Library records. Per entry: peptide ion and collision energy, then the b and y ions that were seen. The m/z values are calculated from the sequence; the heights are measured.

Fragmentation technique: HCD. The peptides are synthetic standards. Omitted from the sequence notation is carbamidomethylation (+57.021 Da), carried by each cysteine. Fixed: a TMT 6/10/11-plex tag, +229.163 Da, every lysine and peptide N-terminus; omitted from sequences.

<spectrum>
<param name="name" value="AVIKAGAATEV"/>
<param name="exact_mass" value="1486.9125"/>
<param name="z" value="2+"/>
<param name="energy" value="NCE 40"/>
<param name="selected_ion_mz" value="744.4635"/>
<mz>118.086 247.129 301.207 348.177 400.276 471.331 499.842 513.360 535.360 570.879 621.403 685.924 870.618 975.567 998.676 1069.713 1088.651 1187.720</mz>
<rel>2 1 100 2 96 20 56 48 70 40 16 10 5 7 4 3 7 3</rel>
<label>"y1" "y2" "b1" "y3" "b2" "b5²⁺" "b6²⁺" "b3" "b7²⁺" "b8²⁺" "b9²⁺" "b10²⁺" "b4" "y8" "b6" "b7" "y9" "y10"</label>
</spectrum>

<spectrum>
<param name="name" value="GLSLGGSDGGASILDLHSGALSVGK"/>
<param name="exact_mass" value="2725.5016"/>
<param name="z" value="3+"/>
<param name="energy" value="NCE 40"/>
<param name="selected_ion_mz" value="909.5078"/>
<mz>287.192 376.276 400.276 433.297 487.308 532.366 600.392 619.398 657.413 714.435 732.482 801.467 803.519 860.540 916.494 947.572 973.515 1030.537 1084.631 1101.574 1188.606 1301.690 1414.774 1529.801 1642.885</mz>
<rel>25 100 26 82 47 38 48 62 38 29 27 15 16 52 63 68 15 48 24 38 43 9 9 36 11</rel>
<label>"b1" "y1" "b2" "y2" "b3" "y3" "b4" "y4" "b5" "b6" "y5" "b7" "y6" "y7" "b8" "y8" "b9" "b10" "y9" "b11" "b12" "b13" "b14" "b15" "b16"</label>
</spectrum>

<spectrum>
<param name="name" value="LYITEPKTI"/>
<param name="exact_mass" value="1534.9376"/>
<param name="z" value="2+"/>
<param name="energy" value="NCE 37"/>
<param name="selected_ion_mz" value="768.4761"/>
<mz>343.254 506.318 590.407 619.402 652.405 687.460 702.929 720.449 816.503 849.492 917.551 946.545 1030.635 1193.698</mz>
<rel>80 63 5 32 15 100 8 19 13 36 24 1 11 16</rel>
<label>"b1" "b2" "y3" "b3" "b7²⁺" "y4" "b8²⁺" "b4" "y5" "b5" "y6" "b6" "y7" "y8"</label>
</spectrum>

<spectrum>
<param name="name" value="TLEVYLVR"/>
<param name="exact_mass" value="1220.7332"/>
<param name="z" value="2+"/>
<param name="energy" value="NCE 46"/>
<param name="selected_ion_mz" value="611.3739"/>
<mz>175.119 274.187 331.218 387.271 444.302 550.335 573.345 649.403 672.413 778.446 835.476 891.530 948.560</mz>
<rel>58 7 23 5 18 5 100 14 55 4 21 5 2</rel>
<label>"y1" "y2" "b1" "y3" "b2" "y4" "b3" "y5" "b4" "y6" "b5" "y7" "b6"</label>
</spectrum>

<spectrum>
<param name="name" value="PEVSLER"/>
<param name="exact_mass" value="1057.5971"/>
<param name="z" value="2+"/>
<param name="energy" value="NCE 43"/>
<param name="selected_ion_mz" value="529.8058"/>
<mz>175.119 304.162 417.246 456.266 504.278 555.334 603.346 642.366 732.389 755.450</mz>
<rel>100 5 3 43 5 24 14 31 4 5</rel>
<label>"y1" "y2" "y3" "b2" "y4" "b3" "y5" "b4" "y6" "b5"</label>
</spectrum>

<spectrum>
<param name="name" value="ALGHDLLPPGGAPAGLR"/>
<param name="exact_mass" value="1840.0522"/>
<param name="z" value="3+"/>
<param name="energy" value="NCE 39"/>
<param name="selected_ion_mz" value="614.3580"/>
<mz>175.119 301.207 304.690 362.203 398.227 414.291 418.745 446.754 471.313 475.287 513.314 584.352 608.372 641.373 698.394 723.399 795.447 836.483 892.500 949.567 1005.584</mz>
<rel>3 3 15 100 20 4 14 22 12 1 10 1 3 4 14 22 27 10 24 4 1</rel>
<label>"y1" "b1" "b4²⁺" "b5²⁺" "y9²⁺" "b2" "b6²⁺" "y10²⁺" "b3" "b7²⁺" "y5" "y6" "b4" "y7" "y8" "b5" "y9" "b6" "y10" "b7" "y11"</label>
</spectrum>

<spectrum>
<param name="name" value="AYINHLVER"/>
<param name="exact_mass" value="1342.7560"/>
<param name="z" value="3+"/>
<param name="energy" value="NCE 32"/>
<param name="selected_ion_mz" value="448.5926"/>
<mz>175.119 301.207 304.162 327.190 384.212 403.230 414.732 440.754 464.271 471.274 516.314 577.355 653.373 691.398 767.416 828.457 880.500</mz>
<rel>33 18 9 18 2 69 15 1 58 3 79 46 22 100 13 4 3</rel>
<label>"y1" "b1" "y2" "y5²⁺" "y6²⁺" "y3" "b5²⁺" "y7²⁺" "b2" "b6²⁺" "y4" "b3" "y5" "b4" "y6" "b5" "y7"</label>
</spectrum>

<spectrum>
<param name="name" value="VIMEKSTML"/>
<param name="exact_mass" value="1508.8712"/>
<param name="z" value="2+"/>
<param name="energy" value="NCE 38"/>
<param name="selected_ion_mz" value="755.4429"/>
<mz>263.142 329.239 442.323 530.335 573.363 573.852 624.375 689.896 702.406 808.480 937.523 1068.563 1146.696 1181.647</mz>
<rel>3 100 48 26 25 26 47 24 28 24 15 33 2 39</rel>
<label>"y2" "b1" "b2" "b5²⁺" "b3" "b6²⁺" "b7²⁺" "b8²⁺" "b4" "y5" "y6" "y7" "b6" "y8"</label>
</spectrum>

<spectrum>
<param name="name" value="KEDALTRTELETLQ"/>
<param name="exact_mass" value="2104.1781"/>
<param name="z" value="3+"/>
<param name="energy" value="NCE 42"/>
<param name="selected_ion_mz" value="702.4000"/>
<mz>147.076 260.160 294.218 358.739 416.252 451.771 508.313 558.837 587.428 636.887 751.933 808.475 831.498 872.996 902.535 923.520 1116.667 1518.765</mz>
<rel>100 15 16 11 67 9 20 9 21 6 16 8 24 23 8 5 3 4</rel>
<label>"y1" "y2" "b1²⁺" "b2²⁺" "b3²⁺" "b4²⁺" "b5²⁺" "b6²⁺" "b1" "b7²⁺" "b9²⁺" "b10²⁺" "b3" "b11²⁺" "b4" "b12²⁺" "b6" "y13"</label>
</spectrum>

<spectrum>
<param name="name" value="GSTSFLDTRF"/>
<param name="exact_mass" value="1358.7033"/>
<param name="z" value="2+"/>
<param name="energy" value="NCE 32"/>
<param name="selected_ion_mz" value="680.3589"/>
<mz>287.192 322.187 374.224 423.235 475.271 562.303 597.819 651.346 709.372 822.456 937.483</mz>
<rel>2 1 2 100 2 3 6 1 5 3 30</rel>
<label>"b1" "y2" "b2" "y3" "b3" "b4" "b9²⁺" "y5" "b5" "b6" "b7"</label>
</spectrum>